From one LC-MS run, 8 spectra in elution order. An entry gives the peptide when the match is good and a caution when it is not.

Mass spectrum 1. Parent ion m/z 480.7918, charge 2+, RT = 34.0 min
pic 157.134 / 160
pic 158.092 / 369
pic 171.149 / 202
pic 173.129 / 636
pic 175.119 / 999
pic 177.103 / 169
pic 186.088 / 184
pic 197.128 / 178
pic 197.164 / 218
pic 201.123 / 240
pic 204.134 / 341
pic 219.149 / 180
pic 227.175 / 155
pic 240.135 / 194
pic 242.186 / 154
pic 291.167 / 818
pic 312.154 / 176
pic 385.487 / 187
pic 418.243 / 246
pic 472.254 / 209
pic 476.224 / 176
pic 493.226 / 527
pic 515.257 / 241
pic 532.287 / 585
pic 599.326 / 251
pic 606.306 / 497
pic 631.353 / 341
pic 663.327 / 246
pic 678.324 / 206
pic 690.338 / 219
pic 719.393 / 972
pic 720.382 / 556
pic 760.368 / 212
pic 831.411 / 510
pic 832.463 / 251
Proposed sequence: KLLISDSGK
Chance of being right: 0.90
Other candidates: -
Molecular formula: C42H77N11O14; Precursor error: +4.1 ppm; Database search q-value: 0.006; From protein: Glutathione s-transferase (THAPSDRAFT_269866, B8LCI6); Position in protein: 8-16; Precursor neutral mass: 959.569 Da
Fragment annotation: y2 204.134, b2 242.186, y3 291.167, y5 493.226, y6 606.306, y7 719.393, y8 832.463

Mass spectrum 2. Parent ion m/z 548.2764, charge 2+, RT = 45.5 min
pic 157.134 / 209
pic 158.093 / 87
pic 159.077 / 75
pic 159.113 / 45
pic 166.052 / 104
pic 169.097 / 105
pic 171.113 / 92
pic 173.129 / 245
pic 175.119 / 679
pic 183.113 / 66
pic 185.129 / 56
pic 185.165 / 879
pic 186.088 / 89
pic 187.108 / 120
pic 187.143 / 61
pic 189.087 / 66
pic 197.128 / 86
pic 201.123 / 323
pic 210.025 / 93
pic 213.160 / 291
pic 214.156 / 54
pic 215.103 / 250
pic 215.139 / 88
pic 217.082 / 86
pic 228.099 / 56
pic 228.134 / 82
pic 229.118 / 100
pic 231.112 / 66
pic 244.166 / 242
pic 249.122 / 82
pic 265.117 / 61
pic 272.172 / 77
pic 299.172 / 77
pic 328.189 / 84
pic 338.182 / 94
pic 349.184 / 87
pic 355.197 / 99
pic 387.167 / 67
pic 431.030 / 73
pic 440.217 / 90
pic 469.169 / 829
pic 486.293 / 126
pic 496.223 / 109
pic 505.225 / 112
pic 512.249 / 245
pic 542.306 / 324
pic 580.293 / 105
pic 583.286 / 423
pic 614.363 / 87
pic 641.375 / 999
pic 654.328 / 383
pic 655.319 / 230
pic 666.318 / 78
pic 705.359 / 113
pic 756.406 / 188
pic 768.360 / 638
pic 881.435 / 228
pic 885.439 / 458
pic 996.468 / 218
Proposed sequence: none found
Precursor neutral mass: 1094.538 Da

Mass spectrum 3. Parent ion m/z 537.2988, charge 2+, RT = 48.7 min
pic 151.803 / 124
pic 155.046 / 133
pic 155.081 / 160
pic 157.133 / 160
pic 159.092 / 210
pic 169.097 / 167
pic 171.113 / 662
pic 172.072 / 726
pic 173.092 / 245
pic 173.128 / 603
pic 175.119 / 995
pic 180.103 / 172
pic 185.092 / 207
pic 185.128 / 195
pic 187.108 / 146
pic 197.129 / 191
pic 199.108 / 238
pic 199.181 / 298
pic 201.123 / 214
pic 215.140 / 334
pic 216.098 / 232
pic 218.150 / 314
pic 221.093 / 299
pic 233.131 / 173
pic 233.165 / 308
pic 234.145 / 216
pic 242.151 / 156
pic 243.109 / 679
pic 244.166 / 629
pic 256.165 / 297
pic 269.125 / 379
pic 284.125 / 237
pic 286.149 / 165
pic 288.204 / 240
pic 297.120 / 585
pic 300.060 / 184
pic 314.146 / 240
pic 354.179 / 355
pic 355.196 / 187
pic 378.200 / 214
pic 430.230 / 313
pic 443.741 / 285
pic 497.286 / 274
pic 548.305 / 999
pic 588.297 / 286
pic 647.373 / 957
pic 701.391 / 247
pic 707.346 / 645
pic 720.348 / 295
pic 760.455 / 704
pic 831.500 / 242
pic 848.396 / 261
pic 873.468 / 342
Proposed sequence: GNAALVGLGSSK
Chance of being right: 0.95
Other candidates: -
Molecular formula: C45H80N14O16; Precursor error: -4.3 ppm; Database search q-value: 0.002; From protein: FAD-binding FR-type domain-containing protein (THAPSDRAFT_24484, B8CAB2); Position in protein: 276-287; Precursor neutral mass: 1072.583 Da
Fragment annotation: b2-NH3 155.046, b2 172.072, y2 234.145, b3 243.109, internal AAL 256.165, a4 286.149, b4-NH3 297.120, b4 314.146, y4 378.200, y6 548.305, y7 647.373, y8 760.455, y9 831.500

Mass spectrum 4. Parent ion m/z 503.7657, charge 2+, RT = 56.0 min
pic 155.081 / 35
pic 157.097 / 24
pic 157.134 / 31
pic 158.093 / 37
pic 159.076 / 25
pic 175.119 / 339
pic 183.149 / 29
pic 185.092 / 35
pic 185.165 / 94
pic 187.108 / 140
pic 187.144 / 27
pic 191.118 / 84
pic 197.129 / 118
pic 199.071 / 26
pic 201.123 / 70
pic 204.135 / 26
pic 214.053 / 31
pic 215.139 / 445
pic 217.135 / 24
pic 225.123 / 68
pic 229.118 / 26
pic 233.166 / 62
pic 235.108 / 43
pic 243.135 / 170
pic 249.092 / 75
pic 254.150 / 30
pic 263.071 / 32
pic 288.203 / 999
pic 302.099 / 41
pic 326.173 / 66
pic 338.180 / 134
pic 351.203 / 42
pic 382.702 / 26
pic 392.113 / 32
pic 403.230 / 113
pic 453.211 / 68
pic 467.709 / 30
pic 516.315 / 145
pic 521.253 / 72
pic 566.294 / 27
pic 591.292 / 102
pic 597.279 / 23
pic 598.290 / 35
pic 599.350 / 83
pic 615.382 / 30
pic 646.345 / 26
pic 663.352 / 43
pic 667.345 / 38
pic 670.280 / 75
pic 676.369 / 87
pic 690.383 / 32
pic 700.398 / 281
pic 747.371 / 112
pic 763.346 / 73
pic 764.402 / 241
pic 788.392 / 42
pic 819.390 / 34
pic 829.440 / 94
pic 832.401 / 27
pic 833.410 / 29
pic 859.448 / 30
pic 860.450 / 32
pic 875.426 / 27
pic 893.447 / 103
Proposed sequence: LETM(ox)IDIR
Chance of being right: 0.98
Other candidates: -
Molecular formula: C42H75N11O15S; Precursor error: +0.4 ppm; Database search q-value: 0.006; Precursor neutral mass: 1005.517 Da
Fragment annotation: y1-NH3 158.093, y1 175.119, internal ID-CO 201.123, a2 215.139, b2-H2O 225.123, internal ID 229.118, b2 243.135, internal TM(ox) 249.092, y2 288.203, b3-H2O 326.173, y6²⁺ 382.702, y3 403.230, y4 516.315, y5-CH4SO 599.350, y5 663.352, y6-CH4SO 700.398, y6-NH3 747.371, y6 764.402, y7-CH4SO 829.440, y7-H2O 875.426, y7 893.447

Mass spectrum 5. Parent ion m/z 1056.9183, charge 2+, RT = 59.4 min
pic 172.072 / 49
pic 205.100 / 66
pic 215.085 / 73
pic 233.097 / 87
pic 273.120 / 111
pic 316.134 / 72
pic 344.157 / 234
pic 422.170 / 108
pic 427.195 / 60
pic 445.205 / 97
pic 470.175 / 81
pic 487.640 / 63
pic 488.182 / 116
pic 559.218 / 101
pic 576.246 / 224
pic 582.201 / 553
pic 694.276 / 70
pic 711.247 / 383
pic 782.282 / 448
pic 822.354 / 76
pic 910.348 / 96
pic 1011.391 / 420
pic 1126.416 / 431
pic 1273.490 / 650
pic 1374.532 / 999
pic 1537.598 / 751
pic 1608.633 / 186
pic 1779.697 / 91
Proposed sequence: unassigned
Precursor neutral mass: 2111.822 Da

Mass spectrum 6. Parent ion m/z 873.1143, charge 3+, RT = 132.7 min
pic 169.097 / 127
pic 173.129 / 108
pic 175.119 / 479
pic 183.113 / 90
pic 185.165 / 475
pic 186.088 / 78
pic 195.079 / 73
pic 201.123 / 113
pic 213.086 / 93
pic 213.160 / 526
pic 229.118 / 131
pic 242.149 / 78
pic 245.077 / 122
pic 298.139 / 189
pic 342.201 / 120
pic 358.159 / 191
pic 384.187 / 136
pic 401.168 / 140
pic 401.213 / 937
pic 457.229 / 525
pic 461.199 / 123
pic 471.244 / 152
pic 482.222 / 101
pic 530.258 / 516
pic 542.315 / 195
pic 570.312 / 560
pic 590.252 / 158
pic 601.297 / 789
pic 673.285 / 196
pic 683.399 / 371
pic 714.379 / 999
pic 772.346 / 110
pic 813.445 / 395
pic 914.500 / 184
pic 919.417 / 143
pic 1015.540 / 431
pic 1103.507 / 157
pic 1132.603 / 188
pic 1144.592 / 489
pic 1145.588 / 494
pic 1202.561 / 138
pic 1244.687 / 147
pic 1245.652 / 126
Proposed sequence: no confident match
Precursor neutral mass: 2616.321 Da

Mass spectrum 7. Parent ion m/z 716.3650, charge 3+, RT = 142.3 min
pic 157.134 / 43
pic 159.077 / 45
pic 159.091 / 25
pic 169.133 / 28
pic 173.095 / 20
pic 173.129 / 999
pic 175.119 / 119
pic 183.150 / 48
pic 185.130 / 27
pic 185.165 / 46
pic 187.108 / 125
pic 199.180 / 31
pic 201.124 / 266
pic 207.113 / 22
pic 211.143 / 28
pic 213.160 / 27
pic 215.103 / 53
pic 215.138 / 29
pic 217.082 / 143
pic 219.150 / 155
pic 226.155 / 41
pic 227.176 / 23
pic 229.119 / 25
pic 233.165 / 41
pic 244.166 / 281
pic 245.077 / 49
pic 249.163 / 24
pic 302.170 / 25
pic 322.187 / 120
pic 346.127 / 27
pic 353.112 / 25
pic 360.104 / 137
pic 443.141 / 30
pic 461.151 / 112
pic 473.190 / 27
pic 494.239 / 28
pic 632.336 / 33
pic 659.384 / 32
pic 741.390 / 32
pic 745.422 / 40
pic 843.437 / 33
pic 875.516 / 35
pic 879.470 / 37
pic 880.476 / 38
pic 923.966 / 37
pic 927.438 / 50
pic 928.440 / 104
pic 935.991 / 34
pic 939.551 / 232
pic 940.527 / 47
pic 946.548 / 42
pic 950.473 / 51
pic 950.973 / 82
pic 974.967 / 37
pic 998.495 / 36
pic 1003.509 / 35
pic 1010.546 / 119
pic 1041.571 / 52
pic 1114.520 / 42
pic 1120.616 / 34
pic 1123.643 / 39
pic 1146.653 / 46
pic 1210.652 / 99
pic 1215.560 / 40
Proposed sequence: SLTDEDLYSIAGHIM(ox)LQPK
Chance of being right: 0.85
Other candidates: something unlisted, probability 0.15
Molecular formula: C94H151N23O32S; Precursor error: +5.4 ppm; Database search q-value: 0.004; From protein: Photosystem II extrinsic protein V (psbV, A0T0N2); Position in protein: 132-150; Precursor neutral mass: 2146.073 Da
Fragment annotation: a2 173.129, b2 201.124, y2-H2O 226.155, y2 244.166, b3 302.170, internal DED 360.104, internal TDED 461.151, internal DEDL 473.190, y5 632.336, y6 745.422, y9-CH4SO 946.548, y9 1010.546, y10 1123.643, y11 1210.652

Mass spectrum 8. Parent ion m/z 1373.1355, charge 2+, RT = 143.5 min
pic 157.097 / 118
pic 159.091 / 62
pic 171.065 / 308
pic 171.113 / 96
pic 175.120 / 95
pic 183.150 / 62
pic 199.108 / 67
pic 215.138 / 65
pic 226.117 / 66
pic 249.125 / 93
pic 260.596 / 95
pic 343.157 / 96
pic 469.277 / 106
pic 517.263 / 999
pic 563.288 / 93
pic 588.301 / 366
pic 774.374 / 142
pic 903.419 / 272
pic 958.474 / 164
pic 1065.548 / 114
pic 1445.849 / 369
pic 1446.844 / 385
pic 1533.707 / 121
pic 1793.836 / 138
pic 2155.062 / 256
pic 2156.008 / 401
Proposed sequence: GVADFTPTYLFDEGSEIEWAPSADK
Chance of being right: 0.90
Other candidates: -
Molecular formula: C125H177N27O43; Precursor error: +2.6 ppm; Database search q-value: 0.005; From protein: Phosphoribulokinase (PRK1, B8BZ40); Position in protein: 259-283; Precursor neutral mass: 2744.256 Da
Fragment annotation: b2 157.097, immonium W 159.091, internal VA 171.113, internal TP 199.108, internal FT 249.125, b4 343.157, y5 517.263, y6 588.301, y7 774.374, y8 903.419, y16 1793.836

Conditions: The sample was digested using trypsin. Instrument used: Q Exactive.